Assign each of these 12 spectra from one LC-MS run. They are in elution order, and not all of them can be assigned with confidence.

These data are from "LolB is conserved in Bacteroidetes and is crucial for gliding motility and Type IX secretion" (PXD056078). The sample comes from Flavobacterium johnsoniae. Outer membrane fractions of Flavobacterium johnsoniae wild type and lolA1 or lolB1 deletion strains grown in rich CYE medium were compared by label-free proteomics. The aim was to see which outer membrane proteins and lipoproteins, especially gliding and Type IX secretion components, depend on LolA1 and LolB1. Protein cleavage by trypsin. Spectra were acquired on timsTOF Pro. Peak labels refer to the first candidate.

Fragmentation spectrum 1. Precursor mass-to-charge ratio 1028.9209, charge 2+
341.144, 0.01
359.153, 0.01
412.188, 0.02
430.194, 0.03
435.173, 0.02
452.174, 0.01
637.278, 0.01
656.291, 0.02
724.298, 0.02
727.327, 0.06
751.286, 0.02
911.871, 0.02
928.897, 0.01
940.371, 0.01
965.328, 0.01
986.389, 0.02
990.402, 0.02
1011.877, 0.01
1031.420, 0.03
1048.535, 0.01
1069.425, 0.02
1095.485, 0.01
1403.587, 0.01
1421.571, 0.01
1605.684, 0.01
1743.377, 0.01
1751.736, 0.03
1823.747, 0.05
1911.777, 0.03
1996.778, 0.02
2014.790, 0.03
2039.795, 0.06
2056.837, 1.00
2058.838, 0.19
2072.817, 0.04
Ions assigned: none made
Peptide matches: unassigned

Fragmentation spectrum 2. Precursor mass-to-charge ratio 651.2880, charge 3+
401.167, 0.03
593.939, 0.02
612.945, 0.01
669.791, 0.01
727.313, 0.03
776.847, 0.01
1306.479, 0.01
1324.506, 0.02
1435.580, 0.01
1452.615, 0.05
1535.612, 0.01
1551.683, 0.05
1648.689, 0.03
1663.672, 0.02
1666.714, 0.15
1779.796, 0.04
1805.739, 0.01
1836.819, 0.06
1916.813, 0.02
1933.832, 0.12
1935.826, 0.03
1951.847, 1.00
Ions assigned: none made
Peptide matches: unknown

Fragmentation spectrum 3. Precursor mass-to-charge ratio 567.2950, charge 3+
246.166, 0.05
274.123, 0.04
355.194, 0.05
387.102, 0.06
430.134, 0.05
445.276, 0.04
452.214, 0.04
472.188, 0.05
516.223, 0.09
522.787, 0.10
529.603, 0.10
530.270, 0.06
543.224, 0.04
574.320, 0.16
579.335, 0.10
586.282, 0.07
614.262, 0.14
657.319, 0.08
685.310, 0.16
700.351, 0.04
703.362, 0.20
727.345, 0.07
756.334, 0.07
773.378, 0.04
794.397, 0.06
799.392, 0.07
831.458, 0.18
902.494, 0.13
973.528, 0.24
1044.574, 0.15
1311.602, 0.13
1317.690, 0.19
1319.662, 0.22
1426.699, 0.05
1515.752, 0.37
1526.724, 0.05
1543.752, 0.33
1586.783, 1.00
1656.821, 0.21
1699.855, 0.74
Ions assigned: 445.276 = y5, 574.320 = y6 +E, 703.362 = y7 +E, 831.458 = y8 +K, 902.494 = y9 +A, 973.528 = y10 +A, 1044.574 = y11 +A, 522.787 = y11++, 579.335 = y12++ +L, 1317.690 = y13 +C[Carbamidomethyl], 1515.752 = y15 +S[Dehydrated]E, 1586.783 = y16 +A, 529.603 = y16+++, 543.224 = b5, 727.345 = b7 +LA, 274.123 = int. C[Carbamidomethyl]L, 472.188 = int. S[Dehydrated]EC[Carbamidomethyl]L
Peptide matches:
1) LAS[Dehydrated]EC[Carbamidomethyl]LAAAKEEGAAVK [50%]
2) LASE[Dehydrated]C[Carbamidomethyl]LAAAKEEGAAVK [35%]
3) none of these [15%]
Source protein: Small ribosomal subunit protein uS7 (rpsG, A5FMY4)

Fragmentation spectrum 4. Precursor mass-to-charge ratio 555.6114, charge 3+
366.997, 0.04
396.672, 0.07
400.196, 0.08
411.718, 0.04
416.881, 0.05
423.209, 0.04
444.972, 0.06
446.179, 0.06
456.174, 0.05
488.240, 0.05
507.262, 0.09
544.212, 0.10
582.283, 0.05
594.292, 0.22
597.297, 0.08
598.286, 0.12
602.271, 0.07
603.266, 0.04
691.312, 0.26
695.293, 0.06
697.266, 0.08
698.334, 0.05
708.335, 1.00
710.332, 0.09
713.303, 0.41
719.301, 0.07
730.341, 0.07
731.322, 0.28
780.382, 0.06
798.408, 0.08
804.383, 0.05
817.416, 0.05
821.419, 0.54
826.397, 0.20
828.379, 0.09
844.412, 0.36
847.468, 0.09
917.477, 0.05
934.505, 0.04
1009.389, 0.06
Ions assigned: 507.262 = y4, 594.292 = y5 +S, 708.335 = y6 +N, 821.419 = y7 +L, 934.505 = y8 +L, 488.240 = b4, 731.322 = b6 +QD, 844.412 = b7 +L, 710.332 = b12++, 691.312 = y6-NH3, 804.383 = y7-NH3, 917.477 = y8-NH3, 598.286 = b5-H2O, 713.303 = b6-H2O, 826.397 = b7-H2O
Peptide matches:
1) Q[Deamidated]KETQDLLNSC[Carbamidomethyl]TVK [90%]
2) QKETQ[Deamidated]DLLNSC[Carbamidomethyl]TVK [10%]
Elemental formula: C68H117N19O27S
Residues the ladder does not order: Q1-T4, Q5-D6, C11-T12, V13-K14

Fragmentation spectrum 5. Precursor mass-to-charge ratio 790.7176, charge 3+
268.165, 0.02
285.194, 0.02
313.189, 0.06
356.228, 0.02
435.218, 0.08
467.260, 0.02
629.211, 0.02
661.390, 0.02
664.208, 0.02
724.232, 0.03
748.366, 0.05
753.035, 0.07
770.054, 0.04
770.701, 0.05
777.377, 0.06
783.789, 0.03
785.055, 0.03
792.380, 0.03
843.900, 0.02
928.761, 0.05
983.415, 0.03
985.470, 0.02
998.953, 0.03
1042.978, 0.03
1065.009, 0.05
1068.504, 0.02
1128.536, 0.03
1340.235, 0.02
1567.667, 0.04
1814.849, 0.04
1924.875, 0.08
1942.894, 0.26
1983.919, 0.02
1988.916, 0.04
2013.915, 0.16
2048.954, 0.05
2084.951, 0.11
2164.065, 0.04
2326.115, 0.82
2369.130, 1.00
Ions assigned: 435.218 = y4, 661.390 = y6 +LI, 1814.849 = y15, 1065.009 = y19++, 313.189 = b4, 985.470 = y17-NH3++, 467.260 = b6-H2O, 285.194 = a4, 785.055 = precursor-NH3+++
Peptide matches:
1) AGLAATAESYKQHNQDLINSSK with an aluminium ion in place of three protons (+23.958 Da); the site is not settled [40%]
2) none of these [60%]

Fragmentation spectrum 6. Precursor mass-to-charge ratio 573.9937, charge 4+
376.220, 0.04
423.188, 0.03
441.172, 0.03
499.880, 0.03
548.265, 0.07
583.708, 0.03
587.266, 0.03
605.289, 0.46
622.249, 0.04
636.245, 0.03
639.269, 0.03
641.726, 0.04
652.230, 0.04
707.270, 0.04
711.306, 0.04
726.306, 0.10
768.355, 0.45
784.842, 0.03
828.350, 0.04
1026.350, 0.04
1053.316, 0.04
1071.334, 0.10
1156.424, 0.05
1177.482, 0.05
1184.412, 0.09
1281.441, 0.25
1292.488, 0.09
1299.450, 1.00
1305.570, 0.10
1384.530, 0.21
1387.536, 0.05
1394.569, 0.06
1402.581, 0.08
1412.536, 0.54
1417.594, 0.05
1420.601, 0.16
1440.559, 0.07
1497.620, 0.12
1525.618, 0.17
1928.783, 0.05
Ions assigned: 376.220 = y3 +TQK, 548.265 = y5 +GD, 605.289 = y6 +G, 768.355 = y7 +Y, 1420.601 = y13, 639.269 = b6, 726.306 = b7 +S, 1026.350 = b9 +FD[Cation:Ca], 1184.412 = b11 +SA, 1299.450 = b12 +D, 1412.536 = b13 +L, 1525.618 = b14 +I, 1402.581 = y13-H2O, 583.708 = b11-H2O++, 1281.441 = b12-H2O, 1156.424 = a11, 1384.530 = a13, 1497.620 = a14
Peptide matches:
1) LDHSEGSFDSADLIYGGDTQK plus a calcium ion in place of two protons (+37.947 Da), site not determined [90%]
Source protein: RagB/SusD domain protein (Fjoh_0404, A5FMX2)

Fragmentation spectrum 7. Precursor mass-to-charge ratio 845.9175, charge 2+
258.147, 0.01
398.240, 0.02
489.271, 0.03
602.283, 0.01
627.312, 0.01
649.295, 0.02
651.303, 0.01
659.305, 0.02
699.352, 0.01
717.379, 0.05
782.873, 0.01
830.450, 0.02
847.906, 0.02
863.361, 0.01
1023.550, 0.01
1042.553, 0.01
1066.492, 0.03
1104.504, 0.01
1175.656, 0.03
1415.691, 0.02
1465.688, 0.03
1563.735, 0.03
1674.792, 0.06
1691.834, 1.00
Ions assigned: 489.271 = y4, 717.379 = y6 +EV, 830.450 = y7 +I, 1042.553 = y9 +PD, 398.240 = b5, 649.295 = b7 +ND[Cation:Na], 1415.691 = b14, 258.147 = y2-H2O
Peptide matches:
1) GAVGINDPDIEVNVEK plus a sodium ion in place of a proton (+21.982 Da), site not determined [40%]
2) none of these [60%]

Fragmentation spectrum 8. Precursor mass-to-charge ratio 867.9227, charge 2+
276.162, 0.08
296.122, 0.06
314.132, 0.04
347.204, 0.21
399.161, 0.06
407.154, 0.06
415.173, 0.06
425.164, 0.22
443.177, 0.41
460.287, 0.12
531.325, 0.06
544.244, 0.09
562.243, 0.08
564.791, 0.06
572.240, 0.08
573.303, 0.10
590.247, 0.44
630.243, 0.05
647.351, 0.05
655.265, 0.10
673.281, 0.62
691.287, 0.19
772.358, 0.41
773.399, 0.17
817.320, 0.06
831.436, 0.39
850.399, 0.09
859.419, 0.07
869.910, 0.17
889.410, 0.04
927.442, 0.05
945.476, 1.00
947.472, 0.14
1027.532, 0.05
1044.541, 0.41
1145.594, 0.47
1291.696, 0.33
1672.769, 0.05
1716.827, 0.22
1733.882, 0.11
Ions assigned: 276.162 = y2 +TR, 347.204 = y3 +A, 460.287 = y4 +L, 531.325 = y5 +A, 831.436 = y8 +GQD, 945.476 = y9 +N, 1044.541 = y10 +V, 1145.594 = y11 +T, 573.303 = y11++, 314.132 = b3 +ET[Dehydrated]T, 443.177 = b4 +E, 590.247 = b5 +F, 691.287 = b6 +T, 1027.532 = y10-NH3, 564.791 = y11-NH3++, 296.122 = b3-H2O, 425.164 = b4-H2O, 572.240 = b5-H2O, 673.281 = b6-H2O, 772.358 = b7-H2O
Peptide matches:
1) ET[Dehydrated]TEFTVNGQDALATR [35%]
2) ETT[Dehydrated]EFTVNGQDALATR [35%]
3) E[Dehydrated]TTEFTVNGQDALATR [15%]
4) none of these [15%]
Source protein: Outer membrane protein beta-barrel domain-containing protein (BKM63_07515, A0A1J7CAI1)

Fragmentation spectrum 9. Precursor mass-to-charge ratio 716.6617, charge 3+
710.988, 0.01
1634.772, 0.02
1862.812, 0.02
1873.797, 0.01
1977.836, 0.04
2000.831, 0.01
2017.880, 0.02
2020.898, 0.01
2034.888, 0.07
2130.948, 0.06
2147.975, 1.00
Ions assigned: 1634.772 = y15, 1862.812 = y17 +NN, 1977.836 = y18 +D, 2034.888 = y19 +G, 1873.797 = b18, 2017.880 = y19-NH3, 710.988 = precursor-NH3+++
Peptide matches:
1) LGDNNGFGGEVSYQLGLNQK plus a calcium ion in place of two protons (+37.947 Da), site not determined [40%]
2) none of these [60%]

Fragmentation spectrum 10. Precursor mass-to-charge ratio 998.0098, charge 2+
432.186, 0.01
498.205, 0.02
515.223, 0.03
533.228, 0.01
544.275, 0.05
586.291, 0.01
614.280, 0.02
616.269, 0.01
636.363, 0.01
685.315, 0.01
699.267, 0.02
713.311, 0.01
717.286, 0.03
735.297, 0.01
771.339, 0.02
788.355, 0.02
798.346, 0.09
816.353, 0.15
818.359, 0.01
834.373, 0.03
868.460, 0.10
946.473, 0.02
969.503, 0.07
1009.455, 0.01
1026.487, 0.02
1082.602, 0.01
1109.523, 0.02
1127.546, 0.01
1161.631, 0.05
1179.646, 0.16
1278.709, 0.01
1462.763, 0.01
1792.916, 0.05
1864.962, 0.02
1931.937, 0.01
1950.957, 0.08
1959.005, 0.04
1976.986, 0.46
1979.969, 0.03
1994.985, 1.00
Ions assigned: 544.275 = y4, 868.460 = y8, 969.503 = y9 +T, 1082.602 = y10 +I, 1179.646 = y11 +P, 1278.709 = y12 +V, 1462.763 = y14 +S[Dehydrated]D, 1792.916 = y17 +QTT, 432.186 = b4, 717.286 = b7 +TS[Dehydrated]D, 816.353 = b8 +V, 1026.487 = b10 +PI, 1127.546 = b11 +T, 1161.631 = y11-H2O, 515.223 = b5-H2O, 699.267 = b7-H2O, 798.346 = b8-H2O, 1009.455 = b10-NH3, 1109.523 = b11-H2O, 788.355 = a8, 1994.985 = precursor
Peptide matches:
1) MAQTTS[Dehydrated]DVPITPAGVYSFK [40%]
2) MAQTTSD[Dehydrated]VPITPAGVYSFK [40%]
3) MAQTT[Dehydrated]SDVPITPAGVYSFK [10%]
Source protein: Outer membrane protein beta-barrel domain-containing protein (Fjoh_1311, A5FKD0)

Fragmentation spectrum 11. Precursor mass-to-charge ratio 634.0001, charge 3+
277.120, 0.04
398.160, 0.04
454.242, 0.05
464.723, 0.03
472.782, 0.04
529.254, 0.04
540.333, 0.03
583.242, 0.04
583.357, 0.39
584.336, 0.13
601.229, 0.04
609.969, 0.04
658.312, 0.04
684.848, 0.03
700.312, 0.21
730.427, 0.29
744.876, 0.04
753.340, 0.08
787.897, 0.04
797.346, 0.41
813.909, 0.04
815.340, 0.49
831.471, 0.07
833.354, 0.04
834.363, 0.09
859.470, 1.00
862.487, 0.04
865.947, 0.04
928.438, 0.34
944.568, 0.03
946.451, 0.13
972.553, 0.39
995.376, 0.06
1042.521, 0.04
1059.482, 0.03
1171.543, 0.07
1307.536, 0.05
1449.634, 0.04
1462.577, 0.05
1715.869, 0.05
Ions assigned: 928.438 = y9, 464.723 = y9++, 583.357 = b5, 730.427 = b6 +F, 859.470 = b7 +E, 972.553 = b8 +L, 797.346 = y8-H2O, 831.471 = a7, 277.120 = int. FE
Peptide matches:
1) RALELFELID[Dehydrated]ENEAAGK [15%]
2) RALELFELIDENE[Dehydrated]AAGK [10%]
3) RALELFELIDE[Dehydrated]NEAAGK [10%]
4) none of these [65%]

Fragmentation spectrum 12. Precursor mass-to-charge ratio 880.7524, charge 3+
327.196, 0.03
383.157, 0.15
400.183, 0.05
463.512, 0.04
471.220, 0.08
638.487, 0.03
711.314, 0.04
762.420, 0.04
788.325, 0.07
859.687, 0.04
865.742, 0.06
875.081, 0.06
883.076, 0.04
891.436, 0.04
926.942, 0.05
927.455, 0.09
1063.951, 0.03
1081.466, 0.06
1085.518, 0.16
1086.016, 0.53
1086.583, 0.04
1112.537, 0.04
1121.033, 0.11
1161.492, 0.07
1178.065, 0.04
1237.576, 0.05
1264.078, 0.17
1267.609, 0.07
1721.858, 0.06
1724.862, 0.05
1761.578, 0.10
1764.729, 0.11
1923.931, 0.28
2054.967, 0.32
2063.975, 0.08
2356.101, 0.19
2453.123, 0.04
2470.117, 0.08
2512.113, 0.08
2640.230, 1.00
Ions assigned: 762.420 = y7, 1267.609 = y11, 1721.858 = y15, 1923.931 = y17 +AM, 2054.967 = y18 +M, 1085.518 = y19++ +D, 1121.033 = y20++ +A, 1178.065 = y21++ +N, 2470.117 = y22 +D, 1264.078 = y23++ +G, 400.183 = b4, 471.220 = b5 +A, 788.325 = b8 +DMA, 1161.492 = b11 +MIE, 1112.537 = y20-NH3++, 2453.123 = y22-NH3, 383.157 = b4-NH3, 875.081 = precursor-NH3+++, 2640.230 = precursor
Peptide matches:
1) LGDNADMAMIELVDFNELYN[Ammonia-loss]GGKK [60%]
2) LGDNADMAMIELVDFN[Ammonia-loss]ELYNGGKK [5%]
3) none of these [35%]